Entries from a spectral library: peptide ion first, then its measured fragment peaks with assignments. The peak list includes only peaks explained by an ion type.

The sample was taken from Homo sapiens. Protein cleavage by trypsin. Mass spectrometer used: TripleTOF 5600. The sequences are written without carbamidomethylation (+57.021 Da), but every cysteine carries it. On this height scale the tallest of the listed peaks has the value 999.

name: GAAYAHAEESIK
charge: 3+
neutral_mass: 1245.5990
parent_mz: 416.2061
m_z: [559.779, 524.261, 407.211, 442.724, 676.363, 86.097, 207.114, 136.074, 884.433, 550.773, 129.064, 235.109, 813.420, 147.111, 209.105, 84.081, 443.204, 347.234, 110.072, 217.081, 129.103, 605.321]
int: [999, 260, 258, 182, 172, 172, 135, 114, 108, 93, 93, 89, 88, 78, 77, 67, 67, 58, 52, 51, 46, 46]
ion: ["y10(2+)", "y9(2+)", "y7(2+)", "y8(2+)", "y6", "Imm-L/I", "int. AY-CO", "Imm-Y", "y8", "y10-H2O(2+)", "b2", "int. AY", "y7", "y1", "int. AH", "Imm-K-NH3", "int. AYAH", "y3", "Imm-H", "int. ES", "y1-H2O", "y5"]
Probability correct: 99%

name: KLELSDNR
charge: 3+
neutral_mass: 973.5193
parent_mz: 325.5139
m_z: [404.191, 484.316, 491.222, 289.163, 371.231, 353.220, 319.513, 86.097, 246.114, 286.179, 473.215, 466.306, 84.082, 456.319, 272.137, 387.163, 242.187, 354.198, 277.172, 571.353, 202.600, 175.117, 553.333, 386.187, 302.656, 467.293, 243.135, 586.301, 237.110]
int: [999, 749, 731, 703, 651, 189, 188, 171, 146, 116, 98, 87, 85, 82, 72, 67, 56, 50, 41, 39, 37, 36, 34, 32, 30, 28, 24, 23, 22]
ion: ["y3", "b4", "y4", "y2", "b3", "b3-H2O", "prec-H2O(3+)", "Imm-L/I", "y4(2+)", "b5(2+)", "y4-H2O", "b4-H2O", "Imm-K-NH3", "a4", "y2-NH3", "y3-NH3", "b2", "b3-NH3", "b5-H2O(2+)", "b5", "y3(2+)", "y1", "b5-H2O", "y3-H2O", "y5(2+)", "b4-NH3", "int. LE", "y5-H2O", "y4-H2O(2+)"]
Probability correct: 99%

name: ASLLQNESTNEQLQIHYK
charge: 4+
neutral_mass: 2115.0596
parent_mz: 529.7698
m_z: [688.372, 447.234, 86.098, 254.152, 272.155, 801.456, 310.180, 560.321, 586.815, 84.044, 110.070, 637.324, 680.854, 1058.554, 929.527, 671.345, 513.300, 87.056, 520.776, 372.150, 610.321, 102.056, 802.402]
int: [999, 924, 786, 786, 685, 672, 671, 568, 461, 454, 430, 427, 408, 376, 314, 301, 292, 262, 259, 254, 251, 240, 235]
ion: ["y5", "y3", "Imm-L/I", "b3-H2O", "y4-NH3(2+)", "y6", "y2", "y4", "y9(2+)", "Imm-E-H2O", "Imm-H", "y10(2+)", "y11(2+)", "y8", "y7", "y5-NH3", "b5", "Imm-N", "y8-H2O(2+)", "int. QNE", "b6-NH3", "Imm-E", "y13(2+)"]
Probability correct: 99%

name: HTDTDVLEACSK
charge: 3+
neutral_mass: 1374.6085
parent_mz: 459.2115
m_z: [594.258, 669.297, 570.213, 707.333, 465.214, 86.098, 394.172, 552.209, 782.364, 651.283, 576.240, 243.133, 234.148, 437.180, 110.070, 239.111, 354.175, 455.196]
int: [999, 716, 577, 415, 317, 238, 203, 203, 190, 170, 157, 155, 150, 113, 101, 93, 87, 74]
ion: ["y5", "b6", "b5", "y6", "y4", "Imm-L/I", "y3", "b5-H2O", "b7", "b6-H2O", "y5-H2O", "int. LE", "y2", "b4-H2O", "Imm-H", "b2", "y6(2+)", "b4"]
Probability correct: 99%

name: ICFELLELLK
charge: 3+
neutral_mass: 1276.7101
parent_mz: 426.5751
m_z: [615.412, 502.318, 550.229, 86.095, 260.194, 373.281, 484.321, 274.121, 635.320, 663.308, 243.131, 308.207, 356.216, 421.190, 390.202, 522.234, 147.112, 532.229, 102.054, 246.126, 645.296, 242.187, 857.543]
int: [999, 813, 776, 471, 398, 340, 328, 305, 301, 295, 294, 200, 164, 164, 152, 152, 140, 115, 104, 69, 69, 46, 35]
ion: ["y5", "y4", "b4", "Imm-L/I", "y2", "y3", "y4-H2O", "b2", "a5", "b5", "int. EL", "y5(2+)", "int. ELL", "b3", "int. FEL", "a4", "y1", "b4-H2O", "Imm-E", "a2", "b5-H2O", "y2-H2O", "y7"]
Probability correct: 99%